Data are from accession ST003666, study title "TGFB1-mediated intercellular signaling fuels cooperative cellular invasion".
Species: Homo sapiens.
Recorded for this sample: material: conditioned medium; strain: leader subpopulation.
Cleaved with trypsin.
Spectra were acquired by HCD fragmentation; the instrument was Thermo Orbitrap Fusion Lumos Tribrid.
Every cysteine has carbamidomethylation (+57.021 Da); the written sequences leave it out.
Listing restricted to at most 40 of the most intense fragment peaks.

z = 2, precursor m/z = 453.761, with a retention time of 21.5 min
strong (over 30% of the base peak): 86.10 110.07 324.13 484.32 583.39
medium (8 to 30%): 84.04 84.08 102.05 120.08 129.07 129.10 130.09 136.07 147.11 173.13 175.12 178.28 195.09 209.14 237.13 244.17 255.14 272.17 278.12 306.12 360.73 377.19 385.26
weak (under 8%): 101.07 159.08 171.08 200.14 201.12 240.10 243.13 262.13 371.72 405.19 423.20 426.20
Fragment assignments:
175.12  y1 +R
272.17  y2 +P
385.26  y3 +I
484.32  y4 +V
583.39  y5 +V
360.73  y6 2+ +H
324.13  b3 +EGH
423.20  b4 +V
255.14  y2-NH3
306.12  b3-H2O
405.19  b4-H2O
102.05  a1
159.08  a2
195.09  GH internal
209.14  HV-CO internal
237.13  HV internal
84.04  immonium E-H2O
86.10  immonium L/I
110.07  immonium H
Hits:
#1 EGHVVIPR (high, 99%)
Chemical formula: C40H67N13O11
Monoisotopic mass: 905.5083 Da
Protein match: CD44 antigen (CD44, P16070)
Organism: Homo sapiens
Specificity: one end was not made by the enzyme